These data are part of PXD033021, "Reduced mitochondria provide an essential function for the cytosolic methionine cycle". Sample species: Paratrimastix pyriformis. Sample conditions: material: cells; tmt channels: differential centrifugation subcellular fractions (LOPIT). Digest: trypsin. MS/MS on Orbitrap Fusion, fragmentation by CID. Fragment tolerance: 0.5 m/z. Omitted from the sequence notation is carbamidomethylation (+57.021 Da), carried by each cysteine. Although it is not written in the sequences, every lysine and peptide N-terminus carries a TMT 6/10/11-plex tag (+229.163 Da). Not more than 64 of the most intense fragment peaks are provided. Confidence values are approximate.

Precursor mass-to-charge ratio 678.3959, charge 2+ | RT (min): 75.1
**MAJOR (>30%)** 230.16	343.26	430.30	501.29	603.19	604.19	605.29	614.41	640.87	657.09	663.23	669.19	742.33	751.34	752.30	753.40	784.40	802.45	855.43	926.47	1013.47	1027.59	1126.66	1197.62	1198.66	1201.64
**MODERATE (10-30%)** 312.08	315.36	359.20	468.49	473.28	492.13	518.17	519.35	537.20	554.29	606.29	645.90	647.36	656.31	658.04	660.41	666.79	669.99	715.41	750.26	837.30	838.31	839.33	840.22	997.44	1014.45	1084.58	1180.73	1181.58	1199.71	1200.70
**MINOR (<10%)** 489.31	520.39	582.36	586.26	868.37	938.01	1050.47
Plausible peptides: {"LSAITSPQGPR": "99%"}
Modified residues: only the fixed ones; Formula: C56[13C]4H103N16[15N]O18; Explained intensity: 40%; From protein: Uncharacterized protein (PAPYR_6281, A0ABQ8UFH6); Position in protein: 238-248; Peptide ends: one end was not made by the enzyme
Peaks accounted for:
  554.29 y5
  742.33 y7
  855.43 y8
  926.47 y9
  1013.47 y10
  343.26 b1
  430.30 b2
  501.29 b3
  614.41 b4
  715.41 b5
  802.45 b6
  1027.59 b8
  1084.58 b9
  1181.58 b10
  537.20 y5-NH3
  784.40 b6-H2O
  315.36 a1
  473.28 a3
  312.08 y3-NH3 or y6-H2O²⁺
  669.19 precursor-H2O²⁺
  1014.45 y10+i